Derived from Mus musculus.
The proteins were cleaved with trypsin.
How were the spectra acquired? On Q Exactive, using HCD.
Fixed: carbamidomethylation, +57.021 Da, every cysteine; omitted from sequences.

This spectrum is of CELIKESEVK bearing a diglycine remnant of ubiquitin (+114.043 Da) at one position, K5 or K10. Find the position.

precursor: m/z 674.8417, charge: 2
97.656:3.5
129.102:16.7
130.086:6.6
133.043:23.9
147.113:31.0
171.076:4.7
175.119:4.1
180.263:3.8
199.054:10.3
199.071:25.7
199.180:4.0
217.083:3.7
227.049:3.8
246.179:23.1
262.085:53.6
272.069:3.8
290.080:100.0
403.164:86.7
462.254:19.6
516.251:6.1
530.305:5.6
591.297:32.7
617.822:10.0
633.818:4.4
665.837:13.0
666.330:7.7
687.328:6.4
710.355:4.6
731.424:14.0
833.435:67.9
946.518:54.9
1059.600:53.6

y1+ at 147.113, y2+ at 246.179 and y5+ at 591.297 will fit K5 but will not fit K10. Site assignment: K5 (CELIK(gg)ESEVK).

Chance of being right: 99%
Fragment assignments:
- y1-H2O+, 129.10
- y1-NH3+, 130.09
- a1+, 133.04
- y1+, 147.11
- int ES-H2O, 199.07
- int ES, 217.08
- y2+, 246.18
- a2+, 262.09
- b2-H2O+, 272.07
- b2+, 290.08
- b3+, 403.16
- y4+, 462.25
- b4+, 516.25
- y8++, 530.31
- y5+, 591.30
- precursor-H2O++, 665.84
- precursor-NH3++, 666.33
- y6+, 833.44
- y7+, 946.52
- y8+, 1059.60